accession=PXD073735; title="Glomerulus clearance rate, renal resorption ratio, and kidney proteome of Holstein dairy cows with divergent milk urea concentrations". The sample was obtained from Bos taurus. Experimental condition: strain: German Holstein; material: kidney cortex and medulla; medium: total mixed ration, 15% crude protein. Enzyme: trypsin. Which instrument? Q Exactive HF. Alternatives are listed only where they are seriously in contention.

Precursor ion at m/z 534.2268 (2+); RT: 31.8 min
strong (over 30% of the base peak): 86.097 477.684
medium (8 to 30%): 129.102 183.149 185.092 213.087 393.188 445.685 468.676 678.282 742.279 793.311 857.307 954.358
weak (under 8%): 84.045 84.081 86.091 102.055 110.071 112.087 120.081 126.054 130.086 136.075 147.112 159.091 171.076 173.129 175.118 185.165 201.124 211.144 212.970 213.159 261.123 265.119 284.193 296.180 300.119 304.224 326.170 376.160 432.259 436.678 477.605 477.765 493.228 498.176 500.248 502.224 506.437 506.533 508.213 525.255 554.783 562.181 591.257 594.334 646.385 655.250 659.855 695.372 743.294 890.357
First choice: LPDSM[+15.9949]DW[+31.9898]R (prob. 0.90)
Modifications: oxidation on M5 and dioxidation on W7 | Calculated monoisotopic mass: 1066.4390 Da | Matched intensity: 75% | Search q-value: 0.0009 | From protein: Cathepsin S (CTSS, P25326) | Measured neutral mass: 1066.439 Da | Order taken from the database: none
Fragment matches:
y1	175.118
y2	393.188
y3	508.213
y4	655.250
y5	742.279
y6	857.307
y7	954.358
y7++	477.684
b2	211.144
b3	326.170
y2-NH3	376.160
y5-CH4SO	678.282
y6-CH4SO	793.311
y7-CH4SO	890.357
y7-CH4SO++	445.685
y7-H2O++	468.676
a2	183.149
prec-CH4SO++	502.224
PD-CO internal	185.092
PD internal	213.087
PDS internal	300.119
PDSM[+15.9949]D internal	562.181
imm L/I	86.097
imm R-NH3	112.087
imm W	159.091